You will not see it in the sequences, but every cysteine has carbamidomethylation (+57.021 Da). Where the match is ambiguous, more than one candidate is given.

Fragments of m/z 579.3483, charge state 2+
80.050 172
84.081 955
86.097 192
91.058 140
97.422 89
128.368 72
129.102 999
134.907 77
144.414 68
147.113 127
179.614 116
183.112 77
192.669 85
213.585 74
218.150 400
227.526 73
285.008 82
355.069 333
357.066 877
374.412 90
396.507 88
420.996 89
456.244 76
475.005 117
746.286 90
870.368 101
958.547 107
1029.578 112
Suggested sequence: KALEQAVSIAK, 90%
Modified residues: none
Formula: C51H92N14O16
Calculated mass: 1156.6816 Da
Error: +0.4 ppm
Matched intensity: 50%
Organism: Nitrososphaera viennensis
Residues whose order the peaks leave open: L3-I9
Matched peaks:
imm K-NH3	84.081
imm L/I	86.097
y1-H2O	129.102
y1	147.113
b2-NH3	183.112
y2	218.150
y9	958.547
y10	1029.578

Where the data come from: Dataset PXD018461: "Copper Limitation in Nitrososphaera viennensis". Sample origin: Nitrososphaera viennensis EN76. Sample details: strain: EN76; material: cells; treatment: copper limitation (TETA chelator); time: 13 days; extract: TRIzol protein extract. The peptides come from proteins digested with trypsin. Instrument used: Q Exactive Plus. Where isotope peaks gave a fragment's charge, it was converted to its singly charged m/z.